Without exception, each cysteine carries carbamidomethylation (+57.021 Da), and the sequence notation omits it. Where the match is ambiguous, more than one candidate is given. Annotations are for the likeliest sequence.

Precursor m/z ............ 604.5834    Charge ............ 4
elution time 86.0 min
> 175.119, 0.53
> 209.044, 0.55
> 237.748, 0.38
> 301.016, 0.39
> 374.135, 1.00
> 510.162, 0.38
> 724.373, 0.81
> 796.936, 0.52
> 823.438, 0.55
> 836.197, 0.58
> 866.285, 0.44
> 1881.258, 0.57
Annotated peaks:
175.119,y1
724.373,b8
796.936,y13^2+
823.438,b9
Candidate: AARPAGAEVVDQLNTLIHDIRR - uncertain, 60%; else another sequence or form - uncertain, 40%

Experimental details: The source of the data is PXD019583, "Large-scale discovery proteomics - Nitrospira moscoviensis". Organism(s): Nitrospira moscoviensis. Proteins were digested with trypsin. Acquired on Q Exactive.